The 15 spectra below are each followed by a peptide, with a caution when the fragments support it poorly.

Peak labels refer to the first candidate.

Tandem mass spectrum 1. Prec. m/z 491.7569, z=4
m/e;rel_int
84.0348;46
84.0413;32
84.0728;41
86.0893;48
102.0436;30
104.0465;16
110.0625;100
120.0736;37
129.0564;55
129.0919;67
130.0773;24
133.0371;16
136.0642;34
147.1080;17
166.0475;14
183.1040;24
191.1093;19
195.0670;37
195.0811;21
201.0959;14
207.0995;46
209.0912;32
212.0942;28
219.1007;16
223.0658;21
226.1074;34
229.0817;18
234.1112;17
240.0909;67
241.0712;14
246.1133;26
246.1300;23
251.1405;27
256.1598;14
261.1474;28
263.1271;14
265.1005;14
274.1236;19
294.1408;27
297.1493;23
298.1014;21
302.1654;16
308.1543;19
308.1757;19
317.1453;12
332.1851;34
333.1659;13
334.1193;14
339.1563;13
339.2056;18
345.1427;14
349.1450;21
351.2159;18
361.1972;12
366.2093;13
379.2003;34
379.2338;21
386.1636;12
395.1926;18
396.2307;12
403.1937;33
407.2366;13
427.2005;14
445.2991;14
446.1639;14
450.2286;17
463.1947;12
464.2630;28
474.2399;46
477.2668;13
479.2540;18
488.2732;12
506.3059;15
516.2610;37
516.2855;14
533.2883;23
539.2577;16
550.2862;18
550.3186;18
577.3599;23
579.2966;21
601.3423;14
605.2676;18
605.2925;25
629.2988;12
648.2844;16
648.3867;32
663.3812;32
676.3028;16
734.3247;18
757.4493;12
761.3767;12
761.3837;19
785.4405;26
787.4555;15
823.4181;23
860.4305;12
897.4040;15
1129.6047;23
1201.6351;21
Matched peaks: 479.2540 is y4+, 663.3812 is y6+ +IA, 823.4181 is y7+ +C(cam), 516.2610 is y9++ +AH, 1201.6351 is y11+ +GI
Assignment: EQVGVIHGIAHC(cam)IAFANK, probability 90%

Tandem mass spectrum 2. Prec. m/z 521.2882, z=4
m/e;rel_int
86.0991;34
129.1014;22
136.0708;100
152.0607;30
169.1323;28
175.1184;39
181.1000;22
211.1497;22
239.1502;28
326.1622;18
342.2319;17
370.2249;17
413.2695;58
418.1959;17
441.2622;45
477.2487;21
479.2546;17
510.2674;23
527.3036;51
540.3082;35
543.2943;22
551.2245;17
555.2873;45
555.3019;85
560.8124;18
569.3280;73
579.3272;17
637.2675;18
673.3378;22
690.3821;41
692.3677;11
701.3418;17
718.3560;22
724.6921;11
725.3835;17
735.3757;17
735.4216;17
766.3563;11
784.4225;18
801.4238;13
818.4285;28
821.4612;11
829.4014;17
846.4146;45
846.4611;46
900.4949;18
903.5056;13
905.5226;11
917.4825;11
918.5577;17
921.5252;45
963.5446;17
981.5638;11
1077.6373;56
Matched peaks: 175.1184 is y1+ +R, 569.3280 is y9++, 370.2249 is b4+, 441.2622 is b5+ +A, 555.3019 is b6+ +N, 718.3560 is b7+ +Y, 846.4146 is b8+ +Q, 560.8124 is y9-NH3++, 239.1502 is b2-NH3+, 701.3418 is b7-NH3+, 829.4014 is b8-NH3+, 527.3036 is a6+, 818.4285 is a8+
Assignment: RVGGANYQVPVEVRPERR, probability 90%

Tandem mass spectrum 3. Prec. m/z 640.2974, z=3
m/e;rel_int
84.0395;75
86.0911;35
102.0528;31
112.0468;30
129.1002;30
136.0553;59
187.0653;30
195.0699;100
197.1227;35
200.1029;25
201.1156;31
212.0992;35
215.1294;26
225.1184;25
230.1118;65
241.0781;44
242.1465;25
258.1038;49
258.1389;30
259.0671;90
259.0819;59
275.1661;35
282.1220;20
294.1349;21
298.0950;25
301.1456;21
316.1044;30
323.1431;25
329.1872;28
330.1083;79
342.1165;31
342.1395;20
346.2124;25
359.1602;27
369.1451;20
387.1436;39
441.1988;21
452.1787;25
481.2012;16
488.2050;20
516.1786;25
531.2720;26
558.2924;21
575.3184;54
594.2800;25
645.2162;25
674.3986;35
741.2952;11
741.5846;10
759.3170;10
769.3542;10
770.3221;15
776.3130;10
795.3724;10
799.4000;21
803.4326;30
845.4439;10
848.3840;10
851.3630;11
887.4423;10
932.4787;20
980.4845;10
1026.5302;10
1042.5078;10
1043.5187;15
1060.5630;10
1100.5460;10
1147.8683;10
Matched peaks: 275.1661 is y2+ +QK, 346.2124 is y3+ +A, 575.3184 is y5+ +TQ, 674.3986 is y6+ +V, 803.4326 is y7+ +E, 932.4787 is y8+ +E, 795.3724 is y14++, 330.1083 is b3+ +(pyro)-QM(ox)A, 516.1786 is b5+ +GE, 645.2162 is b6+ +E, 329.1872 is y3-NH3+, 558.2924 is y5-NH3+, 1042.5078 is y9-H2O+, 1043.5187 is y9-NH3+, 452.1787 is b5-CH4SO+
Assignment: (pyro)-QM(ox)AGEEITQEEVTQAQK, probability 99%

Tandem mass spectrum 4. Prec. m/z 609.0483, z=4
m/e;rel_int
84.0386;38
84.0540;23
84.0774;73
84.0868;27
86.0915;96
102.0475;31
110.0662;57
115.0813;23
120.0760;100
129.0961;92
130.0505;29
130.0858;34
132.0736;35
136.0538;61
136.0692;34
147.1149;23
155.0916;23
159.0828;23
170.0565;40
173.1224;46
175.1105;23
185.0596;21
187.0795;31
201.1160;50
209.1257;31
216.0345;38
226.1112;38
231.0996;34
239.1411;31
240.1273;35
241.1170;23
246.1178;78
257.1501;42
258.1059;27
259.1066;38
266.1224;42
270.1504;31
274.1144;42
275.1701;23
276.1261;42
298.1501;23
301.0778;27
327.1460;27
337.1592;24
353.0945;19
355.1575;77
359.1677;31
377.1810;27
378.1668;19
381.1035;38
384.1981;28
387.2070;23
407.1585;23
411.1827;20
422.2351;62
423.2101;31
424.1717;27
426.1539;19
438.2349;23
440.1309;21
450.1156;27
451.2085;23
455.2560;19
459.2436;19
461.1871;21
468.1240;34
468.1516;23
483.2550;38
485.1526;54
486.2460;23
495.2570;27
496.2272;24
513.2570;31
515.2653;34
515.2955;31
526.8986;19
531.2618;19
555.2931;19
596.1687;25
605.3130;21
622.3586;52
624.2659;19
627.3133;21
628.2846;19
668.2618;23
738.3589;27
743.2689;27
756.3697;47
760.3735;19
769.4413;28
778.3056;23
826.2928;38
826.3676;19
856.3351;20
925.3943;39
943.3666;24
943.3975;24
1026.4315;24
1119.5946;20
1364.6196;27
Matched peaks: 147.1149 is y1+ +K, 275.1701 is y2+ +Q, 422.2351 is y3+ +F, 622.3586 is y5+ +TV, 1364.6196 is y10+, 274.1144 is b2+ +SW, 627.3133 is b5+ +KPQ, 756.3697 is b6+ +E, 130.0858 is y1-NH3+, 384.1981 is b3-H2O+, 738.3589 is b6-H2O+
Assignment: SWKPQELSISY(ph)HQFTVFQK, probability 70% or SWKPQELS(ph)ISYHQFTVFQK, probability 15% or anything else, probability 15%

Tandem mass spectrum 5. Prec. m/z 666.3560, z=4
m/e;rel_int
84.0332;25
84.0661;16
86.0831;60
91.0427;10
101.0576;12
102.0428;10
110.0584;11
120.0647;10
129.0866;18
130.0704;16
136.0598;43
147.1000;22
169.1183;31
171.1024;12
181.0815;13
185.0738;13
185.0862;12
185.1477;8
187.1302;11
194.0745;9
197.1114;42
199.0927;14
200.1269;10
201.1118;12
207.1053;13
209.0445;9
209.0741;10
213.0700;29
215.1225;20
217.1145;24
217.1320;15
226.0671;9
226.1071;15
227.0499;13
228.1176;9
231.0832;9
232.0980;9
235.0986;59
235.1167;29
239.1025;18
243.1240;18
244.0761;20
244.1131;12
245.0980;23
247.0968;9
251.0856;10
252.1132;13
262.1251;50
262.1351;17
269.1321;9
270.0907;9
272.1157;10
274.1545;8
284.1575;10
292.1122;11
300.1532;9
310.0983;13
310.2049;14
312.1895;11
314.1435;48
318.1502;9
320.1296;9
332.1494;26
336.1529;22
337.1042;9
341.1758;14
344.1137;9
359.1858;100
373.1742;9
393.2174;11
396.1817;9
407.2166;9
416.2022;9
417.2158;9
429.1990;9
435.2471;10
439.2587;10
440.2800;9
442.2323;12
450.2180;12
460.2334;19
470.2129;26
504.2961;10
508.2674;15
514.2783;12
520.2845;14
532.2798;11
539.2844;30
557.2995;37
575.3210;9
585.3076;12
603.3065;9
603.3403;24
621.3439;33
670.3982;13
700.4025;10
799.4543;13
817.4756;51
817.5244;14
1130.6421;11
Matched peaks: 262.1351 is y2+ +DK, 359.1858 is y3+ +P, 460.2334 is y4+ +T, 557.2995 is y5+ +P, 417.2158 is y7++ +YL, 520.2845 is b5+, 621.3439 is b6+ +T, 341.1758 is y3-H2O+, 442.2323 is y4-H2O+, 539.2844 is y5-H2O+, 603.3065 is b6-H2O+, 799.4543 is b8-H2O+
Assignment: ITAPHTPVPFSPVLEDQYLPTPDK, probability 90%

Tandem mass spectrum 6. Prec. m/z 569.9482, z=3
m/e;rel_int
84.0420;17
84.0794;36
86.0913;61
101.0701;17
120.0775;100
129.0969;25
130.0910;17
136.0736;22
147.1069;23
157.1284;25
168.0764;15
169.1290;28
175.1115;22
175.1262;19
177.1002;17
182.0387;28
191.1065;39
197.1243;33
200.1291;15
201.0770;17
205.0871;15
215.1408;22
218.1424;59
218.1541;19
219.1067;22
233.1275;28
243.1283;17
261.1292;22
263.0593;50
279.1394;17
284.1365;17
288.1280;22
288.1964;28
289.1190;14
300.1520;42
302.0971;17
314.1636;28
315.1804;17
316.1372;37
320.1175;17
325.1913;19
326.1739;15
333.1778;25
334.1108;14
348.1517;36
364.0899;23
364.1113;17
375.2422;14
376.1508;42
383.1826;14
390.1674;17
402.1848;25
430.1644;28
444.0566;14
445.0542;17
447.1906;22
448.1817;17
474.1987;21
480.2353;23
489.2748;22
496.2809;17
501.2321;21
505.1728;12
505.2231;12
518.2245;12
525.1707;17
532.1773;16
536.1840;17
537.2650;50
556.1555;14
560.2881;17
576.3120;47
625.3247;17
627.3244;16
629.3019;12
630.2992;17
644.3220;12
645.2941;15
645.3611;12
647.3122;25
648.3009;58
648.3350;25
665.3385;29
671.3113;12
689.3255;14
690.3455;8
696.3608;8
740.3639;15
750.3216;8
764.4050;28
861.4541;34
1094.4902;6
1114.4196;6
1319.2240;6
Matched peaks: 218.1541 is y2+ +AK, 333.1778 is y3+ +D, 537.2650 is y5+ +GF, 665.3385 is y6+ +Q, 764.4050 is y7+ +V, 861.4541 is y8+ +P, 300.1520 is b3+ +ALD, 447.1906 is b4+ +M(ox), 560.2881 is b5+ +L, 689.3255 is b6+ +E, 647.3122 is y6-H2O+, 648.3009 is y6-NH3+, 496.2809 is b5-CH4SO+, 625.3247 is b6-CH4SO+, 671.3113 is b6-H2O+, 696.3608 is b7-CH4SO+
Assignment: ALDM(ox)LEASPVQGFDAK, probability 99%

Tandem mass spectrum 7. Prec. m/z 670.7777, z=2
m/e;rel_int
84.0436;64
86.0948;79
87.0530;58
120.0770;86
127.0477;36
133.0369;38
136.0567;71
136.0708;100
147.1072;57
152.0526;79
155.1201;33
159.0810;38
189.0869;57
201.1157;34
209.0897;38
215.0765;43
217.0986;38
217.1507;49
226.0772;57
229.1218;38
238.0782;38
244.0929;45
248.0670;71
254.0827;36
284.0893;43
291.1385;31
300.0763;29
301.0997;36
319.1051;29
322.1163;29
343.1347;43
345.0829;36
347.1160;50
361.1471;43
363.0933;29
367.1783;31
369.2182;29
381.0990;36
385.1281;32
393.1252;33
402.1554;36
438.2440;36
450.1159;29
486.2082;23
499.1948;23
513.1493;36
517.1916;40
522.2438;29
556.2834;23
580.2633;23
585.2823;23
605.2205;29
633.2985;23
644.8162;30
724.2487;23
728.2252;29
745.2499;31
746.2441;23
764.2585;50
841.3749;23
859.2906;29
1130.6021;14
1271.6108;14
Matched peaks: 217.1507 is y2+ +VV, 402.1554 is b4+, 517.1916 is b5+ +D, 764.2585 is b7+ +SC(cam), 385.1281 is b4-NH3+, 746.2441 is b7-H2O+, 189.0869 is a2+, 84.0436 is imm. Q-NH3, 86.0948 is imm. L/I
Assignment: DTGQDSC(cam)LSC(cam)VV, probability 90%

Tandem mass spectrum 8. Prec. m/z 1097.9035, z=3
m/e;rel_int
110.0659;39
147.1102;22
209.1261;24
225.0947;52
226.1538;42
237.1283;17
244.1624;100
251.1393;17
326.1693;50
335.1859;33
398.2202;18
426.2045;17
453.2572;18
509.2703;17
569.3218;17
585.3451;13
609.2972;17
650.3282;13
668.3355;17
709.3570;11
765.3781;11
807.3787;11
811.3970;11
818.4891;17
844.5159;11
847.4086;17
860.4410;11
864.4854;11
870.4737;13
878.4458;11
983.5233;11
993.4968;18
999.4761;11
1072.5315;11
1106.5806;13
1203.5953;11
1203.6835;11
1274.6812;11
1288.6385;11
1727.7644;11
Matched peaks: 147.1102 is y1+ +K, 244.1624 is y2+ +P, 569.3218 is y5+ +PLD, 225.0947 is b2+ +HS, 226.1538 is y2-H2O+, 326.1693 is int(PLD)
Assignment: HSKPTQANPQGGISNQEAPIHVSNVMPLDPK, probability 60% or anything else, probability 40%

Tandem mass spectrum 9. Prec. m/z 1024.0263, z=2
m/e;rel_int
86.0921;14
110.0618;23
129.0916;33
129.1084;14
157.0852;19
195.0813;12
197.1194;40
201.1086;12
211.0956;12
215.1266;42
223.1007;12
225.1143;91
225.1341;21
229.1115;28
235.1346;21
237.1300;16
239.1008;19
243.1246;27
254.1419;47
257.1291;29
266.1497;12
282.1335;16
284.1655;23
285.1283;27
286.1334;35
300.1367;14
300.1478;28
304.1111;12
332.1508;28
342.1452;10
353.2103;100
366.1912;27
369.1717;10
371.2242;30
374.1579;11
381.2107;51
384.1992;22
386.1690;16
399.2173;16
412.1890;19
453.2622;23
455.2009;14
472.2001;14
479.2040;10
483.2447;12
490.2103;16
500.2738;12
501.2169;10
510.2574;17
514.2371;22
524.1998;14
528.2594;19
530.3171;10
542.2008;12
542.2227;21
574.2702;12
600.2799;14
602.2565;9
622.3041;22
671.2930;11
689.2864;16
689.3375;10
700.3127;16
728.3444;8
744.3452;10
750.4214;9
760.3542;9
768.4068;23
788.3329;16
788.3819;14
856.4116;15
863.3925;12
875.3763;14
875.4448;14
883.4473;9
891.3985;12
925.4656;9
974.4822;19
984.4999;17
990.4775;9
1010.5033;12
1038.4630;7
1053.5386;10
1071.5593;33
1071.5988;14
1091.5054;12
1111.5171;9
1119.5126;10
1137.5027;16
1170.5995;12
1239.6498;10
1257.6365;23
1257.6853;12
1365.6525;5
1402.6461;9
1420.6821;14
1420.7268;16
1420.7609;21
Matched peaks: 530.3171 is y4+, 768.4068 is y6+ +TH, 883.4473 is y7+ +D, 984.4999 is y8+ +T, 1170.5995 is y10+ +VS, 1257.6365 is y11+ +S, 1420.6821 is y12+ +Y, 399.2173 is b4+, 528.2594 is b5+ +E, 750.4214 is y6-H2O+, 381.2107 is b4-H2O+, 510.2574 is b5-H2O+, 500.2738 is a5+
Assignment: ELGVEVYSVSTDTHFVHK, probability 90%

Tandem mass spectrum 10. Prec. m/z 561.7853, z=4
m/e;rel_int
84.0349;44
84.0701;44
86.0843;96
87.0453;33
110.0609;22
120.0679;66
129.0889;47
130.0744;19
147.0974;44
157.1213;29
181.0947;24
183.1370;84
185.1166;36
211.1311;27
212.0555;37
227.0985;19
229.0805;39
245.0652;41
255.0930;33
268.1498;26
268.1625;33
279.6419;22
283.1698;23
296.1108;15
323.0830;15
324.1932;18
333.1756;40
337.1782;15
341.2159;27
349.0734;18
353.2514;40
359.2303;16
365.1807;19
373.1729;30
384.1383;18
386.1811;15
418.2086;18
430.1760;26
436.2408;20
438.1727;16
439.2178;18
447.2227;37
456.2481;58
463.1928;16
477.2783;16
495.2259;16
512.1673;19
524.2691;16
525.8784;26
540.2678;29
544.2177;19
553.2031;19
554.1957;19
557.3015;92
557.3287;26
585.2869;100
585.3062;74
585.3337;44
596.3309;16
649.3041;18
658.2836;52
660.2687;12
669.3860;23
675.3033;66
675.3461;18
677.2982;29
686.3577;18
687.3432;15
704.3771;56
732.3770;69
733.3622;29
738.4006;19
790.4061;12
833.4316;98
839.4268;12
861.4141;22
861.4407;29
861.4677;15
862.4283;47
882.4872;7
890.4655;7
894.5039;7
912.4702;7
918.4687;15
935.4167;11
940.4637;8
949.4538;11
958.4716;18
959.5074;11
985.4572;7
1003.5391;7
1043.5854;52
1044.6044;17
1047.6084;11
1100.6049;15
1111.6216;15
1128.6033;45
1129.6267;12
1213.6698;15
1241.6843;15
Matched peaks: 333.1756 is y3+ +GEK, 447.2227 is y4+ +N, 675.3033 is y6+ +NN, 687.3432 is y18+++, 456.2481 is b4+, 585.3062 is b5+ +E, 732.3770 is b6+ +F, 861.4141 is b7+ +E, 958.4716 is b8+ +P, 658.2836 is y6-NH3+, 386.1811 is y7-NH3++, 985.4572 is y9-H2O+, 940.4637 is b8-H2O+, 833.4316 is b15-H2O++, 890.4655 is b16-H2O++, 704.3771 is a6+
Assignment: AIRDEFEPIGLNTLNNNGEK, probability 90%

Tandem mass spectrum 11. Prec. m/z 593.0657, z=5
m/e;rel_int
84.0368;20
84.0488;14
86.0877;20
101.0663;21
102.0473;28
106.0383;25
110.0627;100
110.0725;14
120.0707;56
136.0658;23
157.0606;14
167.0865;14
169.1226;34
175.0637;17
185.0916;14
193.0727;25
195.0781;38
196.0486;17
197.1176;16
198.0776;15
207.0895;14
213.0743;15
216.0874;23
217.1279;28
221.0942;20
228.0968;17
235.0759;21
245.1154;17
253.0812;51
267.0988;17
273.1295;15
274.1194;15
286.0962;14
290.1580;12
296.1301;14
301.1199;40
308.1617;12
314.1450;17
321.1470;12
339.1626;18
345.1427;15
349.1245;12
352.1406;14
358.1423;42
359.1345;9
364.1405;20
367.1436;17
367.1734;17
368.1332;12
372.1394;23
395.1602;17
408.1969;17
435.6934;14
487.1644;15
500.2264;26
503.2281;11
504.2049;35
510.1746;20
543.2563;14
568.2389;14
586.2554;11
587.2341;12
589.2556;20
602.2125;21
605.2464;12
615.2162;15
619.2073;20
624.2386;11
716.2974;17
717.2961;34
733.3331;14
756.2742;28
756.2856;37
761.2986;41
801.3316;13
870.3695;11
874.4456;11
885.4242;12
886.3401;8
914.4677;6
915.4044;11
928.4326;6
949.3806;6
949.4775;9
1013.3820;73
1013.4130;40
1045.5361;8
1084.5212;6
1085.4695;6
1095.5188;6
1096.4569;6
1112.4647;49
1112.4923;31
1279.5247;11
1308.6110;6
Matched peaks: 733.3331 is y13++, 395.1602 is b4+, 624.2386 is b6+ +DN, 761.2986 is b7+ +H, 1013.3820 is b9+ +HD, 1112.4647 is b10+ +V, 605.2464 is b11++ +P, 372.1394 is b7-H2O++, 367.1734 is a4+, 110.0725 is imm. H
Assignment: GAEHDNHHDVPVSTDPFSQEVYHGISS, probability 90%

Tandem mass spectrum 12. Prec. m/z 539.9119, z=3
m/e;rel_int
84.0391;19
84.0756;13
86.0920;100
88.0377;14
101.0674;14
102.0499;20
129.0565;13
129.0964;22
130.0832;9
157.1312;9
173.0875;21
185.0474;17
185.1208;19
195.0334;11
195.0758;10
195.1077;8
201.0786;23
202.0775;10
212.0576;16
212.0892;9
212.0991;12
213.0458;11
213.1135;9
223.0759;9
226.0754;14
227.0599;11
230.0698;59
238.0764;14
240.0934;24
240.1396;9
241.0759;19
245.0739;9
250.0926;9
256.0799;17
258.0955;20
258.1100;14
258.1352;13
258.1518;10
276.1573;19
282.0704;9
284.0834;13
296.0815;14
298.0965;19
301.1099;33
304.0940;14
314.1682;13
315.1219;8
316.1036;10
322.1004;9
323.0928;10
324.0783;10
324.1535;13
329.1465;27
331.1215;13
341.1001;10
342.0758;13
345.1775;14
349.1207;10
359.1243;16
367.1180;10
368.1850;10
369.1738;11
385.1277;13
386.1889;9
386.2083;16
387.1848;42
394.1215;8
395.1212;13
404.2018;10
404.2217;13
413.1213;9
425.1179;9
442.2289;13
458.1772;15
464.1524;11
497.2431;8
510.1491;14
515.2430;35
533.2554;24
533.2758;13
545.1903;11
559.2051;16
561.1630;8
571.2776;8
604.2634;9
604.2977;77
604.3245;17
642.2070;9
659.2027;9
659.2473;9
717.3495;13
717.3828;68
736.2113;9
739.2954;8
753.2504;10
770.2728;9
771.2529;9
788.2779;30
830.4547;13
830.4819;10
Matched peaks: 276.1573 is y2+ +EK, 404.2217 is y3+ +Q, 533.2554 is y4+ +E, 604.2977 is y5+ +A, 717.3828 is y6+ +I, 830.4547 is y7+ +I, 301.1099 is b3+ +DNA, 545.1903 is b5+ +ED, 788.2779 is b7+ +NE, 386.2083 is y3-H2O+, 387.1848 is y3-NH3+, 515.2430 is y4-H2O+, 284.0834 is b3-NH3+, 642.2070 is b6-NH3+, 770.2728 is b7-H2O+, 771.2529 is b7-NH3+, 88.0377 is a1+, 329.1465 is int(AEQ), 359.1243 is int(EDN)
Assignment: DNAEDNEIIAEQEK, probability 99%

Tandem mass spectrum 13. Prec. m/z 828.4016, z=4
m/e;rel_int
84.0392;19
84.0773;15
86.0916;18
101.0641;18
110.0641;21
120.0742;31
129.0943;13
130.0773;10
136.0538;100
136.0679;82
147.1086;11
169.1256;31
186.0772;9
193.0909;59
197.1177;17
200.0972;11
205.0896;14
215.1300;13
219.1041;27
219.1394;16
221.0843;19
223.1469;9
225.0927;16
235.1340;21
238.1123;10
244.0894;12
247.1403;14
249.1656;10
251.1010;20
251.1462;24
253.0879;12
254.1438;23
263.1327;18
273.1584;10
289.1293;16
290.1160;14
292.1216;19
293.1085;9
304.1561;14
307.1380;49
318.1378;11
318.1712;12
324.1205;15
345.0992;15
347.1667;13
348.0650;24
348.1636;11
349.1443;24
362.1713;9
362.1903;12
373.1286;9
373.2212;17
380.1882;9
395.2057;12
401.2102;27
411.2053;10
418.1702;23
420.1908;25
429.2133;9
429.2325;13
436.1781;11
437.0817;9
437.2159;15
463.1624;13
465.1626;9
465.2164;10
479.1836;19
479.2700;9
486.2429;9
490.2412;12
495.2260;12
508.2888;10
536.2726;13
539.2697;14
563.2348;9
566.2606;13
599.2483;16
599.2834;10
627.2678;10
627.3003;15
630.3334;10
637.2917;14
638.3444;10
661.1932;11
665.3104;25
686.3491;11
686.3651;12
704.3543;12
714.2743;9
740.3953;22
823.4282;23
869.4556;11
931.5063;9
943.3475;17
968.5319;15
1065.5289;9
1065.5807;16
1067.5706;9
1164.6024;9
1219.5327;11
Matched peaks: 307.1380 is y2+ +C(cam)K, 436.1781 is y3+ +E, 599.2483 is y4+ +Y, 714.2743 is y5+ +D, 943.3475 is y7+ +DN, 349.1443 is b3+ +GYQ, 420.1908 is b4+ +A, 290.1160 is y2-NH3+, 418.1702 is y3-H2O+, 463.1624 is y7-H2O++
Assignment: GYQAFVYVPVGFVADHLEVLYDNDYEC(cam)K, probability 90%

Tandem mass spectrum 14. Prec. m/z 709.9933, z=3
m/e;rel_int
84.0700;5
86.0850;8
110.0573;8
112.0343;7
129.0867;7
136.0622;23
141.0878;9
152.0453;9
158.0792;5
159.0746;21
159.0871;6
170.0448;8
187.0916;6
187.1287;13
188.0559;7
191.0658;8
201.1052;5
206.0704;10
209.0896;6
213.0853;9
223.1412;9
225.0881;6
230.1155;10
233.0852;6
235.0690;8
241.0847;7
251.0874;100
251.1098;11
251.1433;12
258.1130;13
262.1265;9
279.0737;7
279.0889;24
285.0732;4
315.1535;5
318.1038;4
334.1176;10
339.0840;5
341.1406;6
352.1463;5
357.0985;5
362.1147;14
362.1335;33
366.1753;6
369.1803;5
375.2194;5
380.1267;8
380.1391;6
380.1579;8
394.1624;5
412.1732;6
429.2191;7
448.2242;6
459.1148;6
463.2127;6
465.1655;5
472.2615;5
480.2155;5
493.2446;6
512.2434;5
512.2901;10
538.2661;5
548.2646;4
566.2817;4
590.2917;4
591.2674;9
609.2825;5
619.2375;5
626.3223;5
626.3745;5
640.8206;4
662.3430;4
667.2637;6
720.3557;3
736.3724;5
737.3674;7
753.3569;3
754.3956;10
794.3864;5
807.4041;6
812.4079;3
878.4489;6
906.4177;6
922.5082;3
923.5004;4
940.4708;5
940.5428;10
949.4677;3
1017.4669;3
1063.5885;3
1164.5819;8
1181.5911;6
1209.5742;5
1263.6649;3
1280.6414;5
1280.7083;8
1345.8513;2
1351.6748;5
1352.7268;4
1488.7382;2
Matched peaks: 375.2194 is y3+ +IDK, 512.2901 is y4+ +H, 626.3223 is y5+ +N, 754.3956 is y6+ +Q, 940.4708 is y8+ +SV, 380.1391 is b3+ +DYT, 609.2825 is y5-NH3+, 736.3724 is y6-H2O+, 737.3674 is y6-NH3+, 369.1803 is y6-NH3++, 548.2646 is y10-NH3++, 591.2674 is y11-H3PO4++, 1280.6414 is y12-H3PO4+, 640.8206 is y12-H3PO4++, 1351.6748 is y13-H3PO4+, 362.1335 is b3-H2O+, 352.1463 is a3+
Assignment: DYTIWAVS(ph)GDSVQNHIDK, probability 85% or DYTIWAVSGDS(ph)VQNHIDK, probability 5%

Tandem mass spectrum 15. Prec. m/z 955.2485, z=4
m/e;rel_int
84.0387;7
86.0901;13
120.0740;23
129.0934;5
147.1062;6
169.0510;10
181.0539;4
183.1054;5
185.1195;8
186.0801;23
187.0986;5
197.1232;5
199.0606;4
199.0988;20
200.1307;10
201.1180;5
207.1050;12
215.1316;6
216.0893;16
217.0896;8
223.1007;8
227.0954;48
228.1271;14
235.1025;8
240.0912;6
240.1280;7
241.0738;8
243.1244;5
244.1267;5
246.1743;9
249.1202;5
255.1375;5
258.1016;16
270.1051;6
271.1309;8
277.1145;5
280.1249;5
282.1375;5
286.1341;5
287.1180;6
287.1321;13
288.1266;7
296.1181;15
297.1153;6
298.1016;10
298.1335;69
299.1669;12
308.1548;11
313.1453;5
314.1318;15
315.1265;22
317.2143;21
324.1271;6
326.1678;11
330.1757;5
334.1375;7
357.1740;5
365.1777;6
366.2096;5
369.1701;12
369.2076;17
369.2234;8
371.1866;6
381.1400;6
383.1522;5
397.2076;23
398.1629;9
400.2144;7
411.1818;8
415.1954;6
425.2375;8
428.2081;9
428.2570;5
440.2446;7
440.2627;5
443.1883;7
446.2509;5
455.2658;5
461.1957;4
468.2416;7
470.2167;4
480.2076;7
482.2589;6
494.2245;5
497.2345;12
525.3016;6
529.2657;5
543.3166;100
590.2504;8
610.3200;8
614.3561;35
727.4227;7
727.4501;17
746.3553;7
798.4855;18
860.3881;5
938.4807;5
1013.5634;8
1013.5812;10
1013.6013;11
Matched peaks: 317.2143 is y3+ +AVK, 543.3166 is y5+ +PE, 614.3561 is y6+ +A, 727.4227 is y7+ +L, 798.4855 is y8+ +A, 1013.5634 is y10+ +SQ, 315.1265 is b3+ +GQE, 428.2081 is b4+ +L, 529.2657 is b5+ +T, 428.2570 is y4-H2O+, 525.3016 is y5-H2O+, 299.1669 is y6-NH3++, 297.1153 is b3-H2O+, 298.1016 is b3-NH3+, 411.1818 is b4-NH3+, 610.3200 is b6-H2O+, 287.1321 is a3+, 334.1375 is int(FEG), 357.1740 is int(VQE), 397.2076 is int(PEAV), 590.2504 is int(PESFE)
Assignment: GQELTVQEASPESFEGVNIALFSAGGSVSQALAPEAVK, probability 60% or anything else, probability 40%

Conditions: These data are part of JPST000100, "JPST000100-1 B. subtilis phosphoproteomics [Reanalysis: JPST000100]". The sample comes from Bacillus subtilis. Proteolysis: trypsin. The instrument was TripleTOF 5600.